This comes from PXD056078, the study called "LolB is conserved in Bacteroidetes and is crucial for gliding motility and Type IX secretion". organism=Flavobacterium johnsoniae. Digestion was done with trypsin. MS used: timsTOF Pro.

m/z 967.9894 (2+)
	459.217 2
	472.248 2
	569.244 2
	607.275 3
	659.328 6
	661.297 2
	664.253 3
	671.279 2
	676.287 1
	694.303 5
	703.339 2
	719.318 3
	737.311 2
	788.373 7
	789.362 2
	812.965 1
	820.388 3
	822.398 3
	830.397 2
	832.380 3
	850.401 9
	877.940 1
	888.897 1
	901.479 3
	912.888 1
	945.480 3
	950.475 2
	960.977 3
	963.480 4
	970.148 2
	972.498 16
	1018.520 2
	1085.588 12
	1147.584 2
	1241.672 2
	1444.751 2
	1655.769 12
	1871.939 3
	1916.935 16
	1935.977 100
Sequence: LDYTNSGVIAIEN(-17.03)GSLTGK, probability 35%
Peak assignments:
y_10	972.498
y_11	1085.588
b_8	850.401
y_8	788.373
y_7	659.328
b_6	694.303
b_9	963.480
b_8-H2O	832.380
b_9-H2O	945.480
y_9	901.479
a_8	822.398
b_5	607.275
y_13	1241.672
b_11	1147.584
b_6-H2O	676.287